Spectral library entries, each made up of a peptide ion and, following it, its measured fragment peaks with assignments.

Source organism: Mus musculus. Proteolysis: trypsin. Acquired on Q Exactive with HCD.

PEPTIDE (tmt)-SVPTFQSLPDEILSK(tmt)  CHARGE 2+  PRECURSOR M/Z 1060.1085
101.071|195 (imm(Q))
103.055|127
110.072|418
114.512|128
120.081|1099 (imm(F))
151.954|107
155.118|110
169.134|186
171.113|168 (internal-PT-CO)
173.150|529
175.119|160
175.157|159
176.160|751
181.097|474 (internal-PT-H2O)
183.149|182 (internal-LP-CO)
185.093|173 (internal-PD-CO)
186.153|529
188.160|884
199.108|396 (internal-PT)
211.144|137 (internal-LP)
212.104|146
213.088|602 (internal-PD)
223.107|114
229.167|130
230.170|9307 (intact tag)
237.168|117
239.114|113
240.098|521
241.083|132
243.134|113 (internal-EI)
249.123|110 (internal-TF)
258.108|136
273.212|153
276.135|182 (internal-FQ)
287.192|535
289.207|2559 (a1+)
299.192|1379
313.243|112
316.201|145
316.220|115
317.202|10000 (b1+)
328.166|372 (internal-PTF-H2O)
342.130|772 (internal-PDE)
346.176|332 (internal-PTF)
351.132|112
363.202|544
368.121|123
370.266|603
372.217|113
376.276|2340 (y1+)
386.261|189
388.276|4436 (a2+)
398.260|1158 (b2-H2O+)
416.271|5815 (b2+)
427.220|161
444.219|107
445.297|139 (y2-H2O+)
446.240|125
455.214|424 (internal-LPDE)
463.308|3672 (y2+)
464.237|144
473.245|118
473.329|434
474.235|689 (internal-PTFQ)
540.302|186
561.268|182 (internal-PTFQS)
568.298|359 (internal-PDEIL)
570.344|158
576.392|1997 (y3+)
586.373|205 (a4+)
596.362|204 (b4-H2O+)
614.372|767 (b4+)
630.329|157
637.315|120
646.354|106
656.340|350
689.473|818 (y4+)
733.447|507 (a5+)
743.427|132 (b5-H2O+)
761.439|738 (b5+)
800.511|144 (y5-H2O+)
818.520|1339 (y5+)
861.504|130 (a6+)
889.500|1070 (b6+)
916.519|116 (y6-NH3+)
958.514|393 (b7-H2O+)
976.530|986 (b7+)
980.587|166
1030.599|3738 (y7+)
1051.610|113
1071.600|495 (b8-H2O+)
1089.616|695 (b8+)
1144.682|350
1230.715|717 (y9+)
1302.688|111
1341.737|149 (y10-NH3+)
1703.933|209 (y13+)
1704.948|272 (y13+ 13C)
1758.503|108
1902.697|124
Assignment confidence: near certain, 99%